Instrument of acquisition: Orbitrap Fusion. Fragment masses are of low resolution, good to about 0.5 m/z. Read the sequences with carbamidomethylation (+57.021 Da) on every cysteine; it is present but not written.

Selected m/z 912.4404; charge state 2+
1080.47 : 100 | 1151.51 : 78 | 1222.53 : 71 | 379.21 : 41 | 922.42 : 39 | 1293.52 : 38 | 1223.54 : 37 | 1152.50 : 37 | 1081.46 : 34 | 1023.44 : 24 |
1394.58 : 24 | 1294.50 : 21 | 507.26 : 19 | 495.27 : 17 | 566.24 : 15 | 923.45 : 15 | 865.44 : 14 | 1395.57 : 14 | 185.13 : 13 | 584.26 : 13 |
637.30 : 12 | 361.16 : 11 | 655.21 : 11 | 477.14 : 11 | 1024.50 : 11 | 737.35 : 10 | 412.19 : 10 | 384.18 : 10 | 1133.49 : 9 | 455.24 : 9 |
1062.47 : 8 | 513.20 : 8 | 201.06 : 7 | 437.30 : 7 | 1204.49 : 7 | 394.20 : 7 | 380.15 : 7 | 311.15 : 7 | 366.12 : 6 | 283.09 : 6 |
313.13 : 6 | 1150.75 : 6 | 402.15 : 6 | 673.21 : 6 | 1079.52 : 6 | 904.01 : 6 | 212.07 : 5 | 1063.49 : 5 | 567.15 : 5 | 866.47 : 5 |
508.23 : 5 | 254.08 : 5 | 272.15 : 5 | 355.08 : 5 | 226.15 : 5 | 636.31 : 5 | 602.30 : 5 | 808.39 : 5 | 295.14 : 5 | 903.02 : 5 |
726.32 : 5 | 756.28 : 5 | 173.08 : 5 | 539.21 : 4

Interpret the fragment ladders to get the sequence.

For the precursor at m/z 912.4404 in charge state 2+, the neutral mass is 1822.866 Da.

y series, C-terminal residue first, counted from water plus a proton (19.018):
y? 185.13: +166.11 = a gap (residues unknown)
y? 379.21: +194.08 = a gap that may be G + H, or P + P (this step gives no order)
y? 507.26: +128.05 = K/Q
y? 636.31: +129.05 = E
y? 737.35: +101.04 = T
y? 808.39: +71.04 = A
y? 865.44: +57.05 = G
y? 922.42: +56.98 = G
y? 1023.44: +101.02 = T
y? 1080.47: +57.03 = G
y? 1151.51: +71.04 = A
y? 1222.53: +71.02 = A
y? 1293.52: +70.99 = A
y? 1394.58: +101.06 = T
End of the y ladder to MH+: 429.29 = a gap (residues unknown)

Reading the b ions from the N-terminus, with a proton (1.007) as the start:
b2 201.06: +200.05 = a gap that may be A + E, or L/I + S, or T + V (this step gives no order)
b3 272.15: +71.09 = A
b? 602.30: +330.15 = a gap (residues unknown)
b? 673.21: +70.91 = A

From b 272.15, y 1394.58 and the neutral mass: 158.15 = a gap that may be A + S, or G + T (this step gives no order)

Together the steps give [gap 200.05]A[gap 158.15]TAAAGTGGATE(K/Q)[gap 194.08][gap 166.11], with each open stretch written as its mass.

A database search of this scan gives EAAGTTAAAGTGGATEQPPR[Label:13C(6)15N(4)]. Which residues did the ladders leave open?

Gap 200.05 -> EA (200.080)
Gap 158.15 -> GT (158.069)
Gap 194.08 -> PP (194.106)
Gap 166.11 -> R[Label:13C(6)15N(4)] (166.109)
Whole peptide: calculated 1822.868 Da, measured 1822.866.

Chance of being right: 99%
Matched peaks: 173.08 a2+ | 185.13 y1+ | 201.06 b2+ | 254.08 b3-H2O+ | 272.15 b3+ | 311.15 b4-H2O+ | 361.16 y3-H2O+ | 379.21 y3+ | 380.15 y3+ 13C | 402.15 a5+ | 412.19 b5-H2O+ | 507.26 y4+ | 508.23 y4+ 13C | 513.20 b6-H2O+ | 584.26 b7-H2O+ | 602.30 b7+ | 636.31 y5+ | 655.21 b8-H2O+ | 673.21 b8+ | 726.32 b9-H2O+ | 737.35 y6+ | 808.39 y7+ | 865.44 y8+ | 866.47 y8+ 13C | 922.42 y9+ | 923.45 y9+ 13C | 1023.44 y10+ | 1024.50 y10+ 13C | 1062.47 y11-H2O+ | 1080.47 y11+ | 1081.46 y11+ 13C | 1133.49 y12-H2O+ | 1151.51 y12+ | 1152.50 y12+ 13C | 1204.49 y13-H2O+ | 1222.53 y13+ | 1223.54 y13+ 13C | 1293.52 y14+ | 1294.50 y14+ 13C | 1394.58 y15+ | 1395.57 y15+ 13C